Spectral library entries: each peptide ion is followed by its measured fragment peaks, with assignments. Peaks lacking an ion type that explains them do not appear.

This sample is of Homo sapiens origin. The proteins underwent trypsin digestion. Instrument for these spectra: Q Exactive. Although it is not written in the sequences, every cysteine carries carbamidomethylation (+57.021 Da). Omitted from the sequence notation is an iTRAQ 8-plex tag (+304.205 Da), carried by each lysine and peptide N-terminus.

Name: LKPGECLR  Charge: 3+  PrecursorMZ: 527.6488
102.0552 | 6 Imm-E,
133.0435 | 6 Imm-C(cam),
158.0926 | 9 y1-NH3,
175.1188 | 44 y1,
284.1241 | 13 int. PGE,
366.1794 | 7 y6++,
390.2980 | 10 a1,
418.2933 | 43 b1,
425.7985 | 31 b2++,
444.1546 | 11 int. PGEC,
448.2331 | 15 y3,
582.3274 | 15 y7++,
634.2977 | 14 y5,
638.8686 | 20 b6-NH3++,
714.3269 | 13 y6-NH3,
731.3500 | 100 y6
Conf.: 98%

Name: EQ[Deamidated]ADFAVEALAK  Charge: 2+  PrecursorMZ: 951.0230
305.2090 | 37 cleaved tag,
434.2521 | 80 b1,
451.3154 | 100 y1,
522.3533 | 37 y2,
535.3012 | 14 a2,
563.2940 | 49 b2,
634.3307 | 25 b3,
635.4352 | 16 y3,
706.4763 | 20 y4,
725.3944 | 48 y11-H2O++,
749.3599 | 92 b4,
835.5164 | 13 y5,
896.4287 | 37 b5,
967.4661 | 62 b6,
1066.5316 | 27 b7,
1195.5796 | 26 b8,
1266.6127 | 21 b9
Conf.: 99%

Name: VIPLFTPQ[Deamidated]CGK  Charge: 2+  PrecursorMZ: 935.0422
183.1493 | 5 int. IP-CO,
199.1084 | 2 int. TP,
211.1443 | 6 int. IP,
227.1016 | 3 int. PQ[Deamidated],
305.2100 | 20 cleaved tag,
358.2113 | 3 int. PLF,
376.2843 | 15 a1,
387.1351 | 3 int. PQ[Deamidated]C,
404.2789 | 100 b1,
451.3159 | 10 y1,
459.2603 | 2 int. PLFT,
489.3688 | 8 a2,
508.3370 | 5 y2,
517.3630 | 35 b2,
668.3693 | 5 y3,
727.5044 | 3 b4,
874.5572 | 2 b5,
894.4623 | 17 y5,
995.5151 | 3 y6,
1142.5846 | 3 y7,
1352.7192 | 9 y9
Conf.: 98%